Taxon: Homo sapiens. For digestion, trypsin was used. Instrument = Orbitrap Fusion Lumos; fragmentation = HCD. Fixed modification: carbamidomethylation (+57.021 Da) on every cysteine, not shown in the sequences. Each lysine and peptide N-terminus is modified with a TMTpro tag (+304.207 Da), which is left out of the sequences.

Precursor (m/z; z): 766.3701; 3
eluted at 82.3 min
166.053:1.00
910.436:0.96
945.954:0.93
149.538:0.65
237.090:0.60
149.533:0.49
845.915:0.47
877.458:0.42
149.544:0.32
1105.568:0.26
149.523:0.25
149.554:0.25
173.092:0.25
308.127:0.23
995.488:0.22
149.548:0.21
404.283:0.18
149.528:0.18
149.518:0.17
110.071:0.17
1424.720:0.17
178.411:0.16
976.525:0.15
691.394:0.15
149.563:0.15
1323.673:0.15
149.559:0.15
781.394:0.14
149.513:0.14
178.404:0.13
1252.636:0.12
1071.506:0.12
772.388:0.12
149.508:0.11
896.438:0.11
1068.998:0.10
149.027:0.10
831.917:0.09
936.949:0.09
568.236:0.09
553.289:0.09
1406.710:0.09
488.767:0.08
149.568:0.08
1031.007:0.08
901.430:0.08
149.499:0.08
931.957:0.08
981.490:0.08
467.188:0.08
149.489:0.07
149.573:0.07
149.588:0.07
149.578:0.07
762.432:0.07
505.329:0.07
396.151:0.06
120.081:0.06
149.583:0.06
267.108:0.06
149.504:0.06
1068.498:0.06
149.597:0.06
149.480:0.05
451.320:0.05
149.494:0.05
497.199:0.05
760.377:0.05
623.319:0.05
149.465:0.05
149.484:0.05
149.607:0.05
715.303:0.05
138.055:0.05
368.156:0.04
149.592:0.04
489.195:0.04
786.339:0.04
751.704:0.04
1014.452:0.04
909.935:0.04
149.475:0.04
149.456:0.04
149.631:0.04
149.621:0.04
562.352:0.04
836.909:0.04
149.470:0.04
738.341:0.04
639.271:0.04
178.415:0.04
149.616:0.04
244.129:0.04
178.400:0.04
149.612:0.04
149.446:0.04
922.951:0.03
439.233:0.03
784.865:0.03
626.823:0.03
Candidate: VTGEADVEFATHEEAVAAM[Oxidation] [0.99]
Modified residues: oxidation on M19 | Calculated monoisotopic mass: 2296.0854 Da | Error: +1.3 ppm | Cleavages seen: 18 of 18 | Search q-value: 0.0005 | Taxon: Homo sapiens | Order taken from the database: none
What each peak is: immonium H = 110.071, immonium F = 120.081, y_1 = 166.053, y_2-CH4SO = 173.092, y_2 = 237.090, y_3-CH4SO = 244.129, internal-HE = 267.108, y_3 = 308.127, internal-THE = 368.156, internal-HEE = 396.151, b_1 = 404.283, internal-HEEA = 467.188, internal-THEE = 497.199, b_2 = 505.329, b_3 = 562.352, b_4 = 691.394, b_5 = 762.432, b_12-H2O++ = 772.388, b_12++ = 781.394, b_13-H2O++ = 836.909, b_13++ = 845.915, b_6 = 877.458, b_14-H2O++ = 901.430, b_14++ = 910.436, b_15-H2O++ = 936.949, b_15++ = 945.954, b_7 = 976.525, b_16++ = 995.488, b_17++ = 1031.007, b_8 = 1105.568, b_9 = 1252.636, b_10 = 1323.673, b_11-H2O = 1406.710, b_11 = 1424.720